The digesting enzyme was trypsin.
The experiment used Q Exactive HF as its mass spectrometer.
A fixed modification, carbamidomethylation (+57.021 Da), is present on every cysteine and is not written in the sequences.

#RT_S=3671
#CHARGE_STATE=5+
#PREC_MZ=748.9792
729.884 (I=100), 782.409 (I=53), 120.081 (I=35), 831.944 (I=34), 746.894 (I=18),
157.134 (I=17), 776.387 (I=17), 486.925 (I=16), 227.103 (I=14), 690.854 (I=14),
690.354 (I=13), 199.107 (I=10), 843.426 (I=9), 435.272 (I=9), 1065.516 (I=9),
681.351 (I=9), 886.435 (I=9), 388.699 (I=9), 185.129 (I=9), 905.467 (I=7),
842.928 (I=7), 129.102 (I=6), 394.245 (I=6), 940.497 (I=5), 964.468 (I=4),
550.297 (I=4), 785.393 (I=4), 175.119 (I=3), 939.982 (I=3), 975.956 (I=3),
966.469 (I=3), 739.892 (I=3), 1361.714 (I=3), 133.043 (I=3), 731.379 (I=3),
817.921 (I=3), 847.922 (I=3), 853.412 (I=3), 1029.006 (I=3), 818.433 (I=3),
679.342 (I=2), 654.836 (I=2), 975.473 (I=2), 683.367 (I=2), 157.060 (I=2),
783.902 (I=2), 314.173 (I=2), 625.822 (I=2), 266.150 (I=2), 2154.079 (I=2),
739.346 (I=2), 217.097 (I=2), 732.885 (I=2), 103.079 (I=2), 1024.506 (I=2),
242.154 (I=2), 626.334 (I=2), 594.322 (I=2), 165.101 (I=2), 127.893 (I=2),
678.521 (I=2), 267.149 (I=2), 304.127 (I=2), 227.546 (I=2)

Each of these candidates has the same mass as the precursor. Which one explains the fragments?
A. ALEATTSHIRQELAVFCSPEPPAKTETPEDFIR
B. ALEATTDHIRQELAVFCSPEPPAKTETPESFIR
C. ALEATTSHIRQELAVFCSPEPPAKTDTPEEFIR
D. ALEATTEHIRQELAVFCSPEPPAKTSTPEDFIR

Choice D, ALEATTEHIRQELAVFCSPEPPAKTSTPEDFIR. Counting the matched b and y ions gives 8 for A, 6 for B, 4 for C and 26 for D.

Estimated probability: 99%
Fragment matches: 120.081 imm. F | 133.043 imm. C(cam) | 157.134 a(2) | 175.119 y(1) | 185.129 b(2) | 199.107 int. TP | 227.103 int. PE | 266.150 int. PPA | 314.173 b(3) | 388.699 y(6)++ | 394.245 int. PPAK | 435.272 y(3) | 486.925 y(13)+++ | 550.297 y(4) | 625.822 b(11)++ | 679.342 y(5) | 681.351 y(12)++ | 690.354 b(12)++ | 690.854 b(12)++ iso1 | 729.884 y(13)++ | 746.894 b(13)++ | 776.387 y(6) | 782.409 b(14)++ | 785.393 y(14)-H2O++ | 831.944 b(15)++ | 842.928 y(15)++ | 843.426 y(15)++ iso1 | 853.412 b(8) | 886.435 y(16)++ | 905.467 b(16)++ | 964.468 y(8) | 966.469 y(17)++ | 1029.006 b(18)++ | 1065.516 y(9) | 1361.714 y(12) | 2154.079 b(19)